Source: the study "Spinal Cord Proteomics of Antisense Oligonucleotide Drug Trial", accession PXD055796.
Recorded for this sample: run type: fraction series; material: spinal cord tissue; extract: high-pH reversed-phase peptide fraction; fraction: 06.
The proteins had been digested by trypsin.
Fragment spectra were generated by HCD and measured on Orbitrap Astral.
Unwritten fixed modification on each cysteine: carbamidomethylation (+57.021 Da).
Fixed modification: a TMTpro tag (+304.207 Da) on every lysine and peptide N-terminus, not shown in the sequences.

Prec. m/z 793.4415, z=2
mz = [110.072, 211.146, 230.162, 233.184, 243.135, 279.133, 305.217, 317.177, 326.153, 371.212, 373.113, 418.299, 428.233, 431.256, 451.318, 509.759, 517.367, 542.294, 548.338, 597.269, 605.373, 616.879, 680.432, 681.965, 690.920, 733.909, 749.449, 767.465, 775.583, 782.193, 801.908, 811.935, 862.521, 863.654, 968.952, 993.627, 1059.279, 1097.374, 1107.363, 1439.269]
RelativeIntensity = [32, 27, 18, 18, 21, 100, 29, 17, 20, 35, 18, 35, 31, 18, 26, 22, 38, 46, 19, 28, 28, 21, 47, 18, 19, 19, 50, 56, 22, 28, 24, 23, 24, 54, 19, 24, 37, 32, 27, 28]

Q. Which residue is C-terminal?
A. Residue: tyrosine (Y).

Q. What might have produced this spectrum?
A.
1. LVYSILEGQPY	very strong, 99%

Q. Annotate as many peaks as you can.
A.
| m/z | ion |
|---|---|
| 279.13 | y2+ |
| 305.22 | intact tag |
| 418.30 | b1+ |
| 517.37 | b2+ |
| 680.43 | b3+ |
| 749.45 | b4-H2O+ |
| 767.47 | b4+ |
| 993.63 | b6+ |

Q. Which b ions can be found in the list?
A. b1, b2, b3, b4 and b6.

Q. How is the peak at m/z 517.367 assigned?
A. m/z: 517.367 | Ion: b2+ | Description: the first 2 residues (LV), charge 1+